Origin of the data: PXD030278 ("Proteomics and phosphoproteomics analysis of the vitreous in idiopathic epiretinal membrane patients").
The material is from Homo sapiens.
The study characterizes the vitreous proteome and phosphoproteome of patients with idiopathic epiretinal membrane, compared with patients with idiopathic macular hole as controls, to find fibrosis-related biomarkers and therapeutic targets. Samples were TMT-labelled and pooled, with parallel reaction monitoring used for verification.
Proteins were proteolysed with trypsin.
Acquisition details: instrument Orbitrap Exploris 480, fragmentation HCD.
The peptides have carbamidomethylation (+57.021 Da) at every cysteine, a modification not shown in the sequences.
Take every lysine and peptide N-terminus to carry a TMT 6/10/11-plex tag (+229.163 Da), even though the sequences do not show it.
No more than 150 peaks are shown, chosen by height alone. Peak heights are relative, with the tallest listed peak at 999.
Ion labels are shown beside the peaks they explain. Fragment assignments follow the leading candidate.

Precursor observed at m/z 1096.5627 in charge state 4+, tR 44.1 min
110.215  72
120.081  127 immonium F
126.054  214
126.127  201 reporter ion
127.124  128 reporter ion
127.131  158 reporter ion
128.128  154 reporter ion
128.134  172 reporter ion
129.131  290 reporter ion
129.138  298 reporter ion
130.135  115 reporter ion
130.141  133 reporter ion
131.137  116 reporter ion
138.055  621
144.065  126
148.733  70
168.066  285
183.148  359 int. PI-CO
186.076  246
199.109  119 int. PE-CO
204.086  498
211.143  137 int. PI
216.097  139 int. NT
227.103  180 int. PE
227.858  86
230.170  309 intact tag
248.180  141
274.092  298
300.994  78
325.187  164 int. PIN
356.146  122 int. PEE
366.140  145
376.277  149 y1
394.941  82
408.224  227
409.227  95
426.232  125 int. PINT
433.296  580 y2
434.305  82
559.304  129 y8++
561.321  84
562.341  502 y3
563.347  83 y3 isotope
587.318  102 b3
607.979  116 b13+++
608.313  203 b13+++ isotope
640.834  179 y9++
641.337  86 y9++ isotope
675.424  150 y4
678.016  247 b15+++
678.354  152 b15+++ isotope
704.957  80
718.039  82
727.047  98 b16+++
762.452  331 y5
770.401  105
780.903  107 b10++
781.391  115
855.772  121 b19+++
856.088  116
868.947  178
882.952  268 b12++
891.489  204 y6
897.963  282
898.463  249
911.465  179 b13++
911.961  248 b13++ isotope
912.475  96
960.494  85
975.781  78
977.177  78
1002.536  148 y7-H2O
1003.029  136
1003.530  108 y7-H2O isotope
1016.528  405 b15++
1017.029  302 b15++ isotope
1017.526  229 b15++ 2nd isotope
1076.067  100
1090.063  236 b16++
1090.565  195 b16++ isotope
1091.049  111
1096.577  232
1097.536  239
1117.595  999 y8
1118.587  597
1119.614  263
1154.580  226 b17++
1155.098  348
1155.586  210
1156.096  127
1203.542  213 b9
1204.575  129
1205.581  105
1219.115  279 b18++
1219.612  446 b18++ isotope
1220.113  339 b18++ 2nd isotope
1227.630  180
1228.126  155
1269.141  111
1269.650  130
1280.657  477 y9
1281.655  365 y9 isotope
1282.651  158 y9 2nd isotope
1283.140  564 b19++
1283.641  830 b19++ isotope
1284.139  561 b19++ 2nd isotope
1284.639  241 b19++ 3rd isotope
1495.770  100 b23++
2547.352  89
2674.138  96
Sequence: YGHGVSEEDKGFGPIFEEQPINTIYPEESLEGK - 0.99
Molecular formula: C190[13C]12H303N42[15N]3O63
Precursor error: +0.3 ppm
Backbone bonds with an ion: 19 of 32
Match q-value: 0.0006
Neutral mass: 4382.222 Da
Order taken from the database: Y1-H3, G4-D9, G11-F12, P14-I15, P20-T23, P26-E27